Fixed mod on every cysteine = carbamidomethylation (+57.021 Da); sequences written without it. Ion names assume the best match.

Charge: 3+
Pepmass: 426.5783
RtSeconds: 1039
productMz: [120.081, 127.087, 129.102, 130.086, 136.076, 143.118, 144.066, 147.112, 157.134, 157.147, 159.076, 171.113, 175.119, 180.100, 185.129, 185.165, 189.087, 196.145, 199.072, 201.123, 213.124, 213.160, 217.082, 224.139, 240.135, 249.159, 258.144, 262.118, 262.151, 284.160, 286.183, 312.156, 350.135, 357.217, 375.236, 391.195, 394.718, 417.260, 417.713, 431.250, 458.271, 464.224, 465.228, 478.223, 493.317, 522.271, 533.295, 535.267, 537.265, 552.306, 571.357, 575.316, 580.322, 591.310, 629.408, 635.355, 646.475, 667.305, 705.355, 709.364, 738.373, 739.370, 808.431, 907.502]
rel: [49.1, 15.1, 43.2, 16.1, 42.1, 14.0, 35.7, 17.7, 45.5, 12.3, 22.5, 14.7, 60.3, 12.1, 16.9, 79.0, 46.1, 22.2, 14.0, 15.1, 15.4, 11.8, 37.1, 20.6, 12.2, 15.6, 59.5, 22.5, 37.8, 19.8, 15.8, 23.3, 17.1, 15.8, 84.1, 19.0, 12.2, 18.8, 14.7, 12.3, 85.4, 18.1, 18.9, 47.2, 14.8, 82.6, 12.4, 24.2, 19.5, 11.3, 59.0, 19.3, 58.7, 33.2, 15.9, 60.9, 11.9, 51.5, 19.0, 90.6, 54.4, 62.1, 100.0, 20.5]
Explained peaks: 808.431 (y7) | 709.364 (y6) | 185.165 (a2) | 175.119 (y1) | 258.144 (internal VSA) | 580.322 (y5) | 136.076 (immonium Y) | 907.502 (y8) | 417.260 (y4) | 350.135 (internal EYG) | 357.217 (internal VSAV) | 286.183 (y2-NH3) | 533.295 (y10^2) | 240.135 (internal VSA-H2O) | 213.160 (b2) | 552.306 (b11^2)
Hits: {"LVSAVVEYGGKR": 0.99}
Matched intensity: 30%
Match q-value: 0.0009
Protein match: Vacuolar protein sorting-associated protein 45 (VPS45, Q9NRW7)
Location: 422-433
Species: Homo sapiens
Neutral mass: 1276.713 Da

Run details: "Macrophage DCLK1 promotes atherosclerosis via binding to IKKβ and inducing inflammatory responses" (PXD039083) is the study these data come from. Sample from Homo sapiens. Proteins were proteolysed with trypsin. The fragmentation method was HCD, and the measurements were made on Q Exactive Plus.